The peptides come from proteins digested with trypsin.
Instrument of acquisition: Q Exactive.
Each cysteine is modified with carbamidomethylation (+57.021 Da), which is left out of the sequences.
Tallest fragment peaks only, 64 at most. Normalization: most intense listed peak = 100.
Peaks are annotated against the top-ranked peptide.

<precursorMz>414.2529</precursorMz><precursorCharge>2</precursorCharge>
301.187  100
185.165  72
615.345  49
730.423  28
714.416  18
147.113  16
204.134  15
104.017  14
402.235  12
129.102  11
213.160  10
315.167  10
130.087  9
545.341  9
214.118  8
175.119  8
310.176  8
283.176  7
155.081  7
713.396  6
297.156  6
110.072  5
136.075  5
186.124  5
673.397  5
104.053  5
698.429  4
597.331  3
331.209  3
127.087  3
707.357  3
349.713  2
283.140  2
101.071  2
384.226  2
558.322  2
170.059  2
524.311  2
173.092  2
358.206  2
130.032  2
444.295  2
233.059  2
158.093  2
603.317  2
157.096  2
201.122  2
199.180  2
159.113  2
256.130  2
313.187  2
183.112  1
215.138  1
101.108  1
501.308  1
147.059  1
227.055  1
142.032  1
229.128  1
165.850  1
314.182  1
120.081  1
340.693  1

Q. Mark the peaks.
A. 147.113: y_1 +K; 204.134: y_2 +G; 301.187: y_3 +P; 402.235: y_4 +T; 501.308: y_5 +V; 558.322: y_6 +G; 615.345: y_7 +G; 714.416: y_8 +V; 213.160: b_2 +IV; 129.102: y_1-H2O; 130.087: y_1-NH3; 186.124: y_2-H2O; 283.176: y_3-H2O; 384.226: y_4-H2O; 597.331: y_7-H2O; 185.165: a_2; 127.087: internal-PG-CO; 155.081: internal-PG; 157.096: internal-VG; 183.112: internal-VT-H2O; 201.122: internal-VT; 214.118: internal-VGG; 256.130: internal-TPG; 313.187: internal-VGGV; 315.167: internal-GGVT; 101.108: imm K

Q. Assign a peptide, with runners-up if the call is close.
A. IVGGVTPGK
Conf.: 99%
Runners-up: none

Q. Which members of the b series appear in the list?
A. b2.

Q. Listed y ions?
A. y1, y2, y3, y4, y5, y6, y7 and y8.

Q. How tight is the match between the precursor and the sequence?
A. The error is 0.0 ppm, given a calculated m/z of 414.2529.